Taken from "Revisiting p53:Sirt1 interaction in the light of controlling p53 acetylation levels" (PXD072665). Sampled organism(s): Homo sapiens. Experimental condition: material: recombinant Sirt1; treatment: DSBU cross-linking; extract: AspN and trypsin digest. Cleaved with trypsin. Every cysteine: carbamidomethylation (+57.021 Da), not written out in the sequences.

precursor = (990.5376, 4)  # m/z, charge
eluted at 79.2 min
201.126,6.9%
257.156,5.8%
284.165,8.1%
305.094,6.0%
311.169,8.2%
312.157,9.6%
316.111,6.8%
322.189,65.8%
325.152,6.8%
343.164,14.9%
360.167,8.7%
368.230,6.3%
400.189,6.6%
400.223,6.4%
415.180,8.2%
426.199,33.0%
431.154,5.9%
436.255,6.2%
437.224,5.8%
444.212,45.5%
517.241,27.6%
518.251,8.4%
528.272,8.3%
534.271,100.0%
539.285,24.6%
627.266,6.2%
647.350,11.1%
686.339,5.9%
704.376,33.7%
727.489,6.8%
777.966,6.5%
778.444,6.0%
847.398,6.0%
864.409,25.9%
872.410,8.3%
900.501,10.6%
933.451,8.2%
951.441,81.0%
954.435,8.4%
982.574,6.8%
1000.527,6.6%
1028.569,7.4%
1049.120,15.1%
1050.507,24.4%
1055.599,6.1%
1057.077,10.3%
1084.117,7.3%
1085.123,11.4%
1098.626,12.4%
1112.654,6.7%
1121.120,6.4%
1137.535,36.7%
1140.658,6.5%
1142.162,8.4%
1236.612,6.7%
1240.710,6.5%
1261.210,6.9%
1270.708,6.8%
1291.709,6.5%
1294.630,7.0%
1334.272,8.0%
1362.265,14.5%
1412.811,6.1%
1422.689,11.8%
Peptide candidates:
1) DINTIEDAVKLLQECKKIIVLTGAGVSVSCGIPDFR | 0.90
PTMs: only the fixed ones
Formula: C173H292N46O55S2
Monoisotopic mass: 3958.0908 Da
Mass error: +7.7 ppm
Share of listed intensity explained: 64%
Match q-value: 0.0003
Measured neutral mass: 3958.121 Da
Marked peaks: 534.271 y4, 951.441 y8, 322.189 y2, 444.212 b4, 1137.535 y10, 704.376 y6, 426.199 b4-H2O, 517.241 y4-NH3, 864.409 y7, 539.285 b5-H2O, 1050.507 y9, 343.164 b3, 1362.265 b25 2+, 647.350 y5, 872.410 b8, 201.126 a2, 1261.210 b22-NH3 2+, 325.152 b3-H2O, 1236.612 y11, 305.094 SCG internal, 686.339 b6